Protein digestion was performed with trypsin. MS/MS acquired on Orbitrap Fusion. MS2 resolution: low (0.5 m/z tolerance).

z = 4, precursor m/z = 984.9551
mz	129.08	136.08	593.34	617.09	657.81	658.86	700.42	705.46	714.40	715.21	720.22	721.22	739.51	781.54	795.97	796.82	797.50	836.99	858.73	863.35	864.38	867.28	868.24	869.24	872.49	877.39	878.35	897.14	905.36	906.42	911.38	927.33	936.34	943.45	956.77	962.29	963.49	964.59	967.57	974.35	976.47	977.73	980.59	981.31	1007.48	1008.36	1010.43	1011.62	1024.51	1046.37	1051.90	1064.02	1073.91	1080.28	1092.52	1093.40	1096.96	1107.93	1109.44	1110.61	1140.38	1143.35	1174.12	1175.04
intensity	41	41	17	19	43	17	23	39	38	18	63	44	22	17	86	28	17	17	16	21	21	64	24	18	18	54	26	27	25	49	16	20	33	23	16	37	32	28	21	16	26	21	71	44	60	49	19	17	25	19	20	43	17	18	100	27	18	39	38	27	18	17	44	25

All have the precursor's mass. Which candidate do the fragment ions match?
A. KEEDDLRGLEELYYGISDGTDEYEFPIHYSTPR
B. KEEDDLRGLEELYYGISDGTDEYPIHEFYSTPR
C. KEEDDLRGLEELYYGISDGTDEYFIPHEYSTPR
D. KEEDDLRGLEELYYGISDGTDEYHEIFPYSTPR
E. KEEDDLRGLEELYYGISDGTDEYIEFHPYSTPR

D
How many b and y ions match? 19 for A, 20 for B, 19 for C, 24 for D and 20 for E.

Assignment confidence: 99%
Identified fragments:
795.97 b13 2+
867.28 y7
720.22 y6
1007.48 y17 2+
877.39 b14 2+
906.42 y15 2+ or b15 2+
1174.12 y20 2+
657.81 b11 2+
136.08 imm(Y)
1109.44 y9
714.40 b12 2+
962.29 b16 2+
1110.61 y9 isotope
868.24 y7 isotope
943.45 b8 or b24 3+
617.09 b5
593.34 b10 2+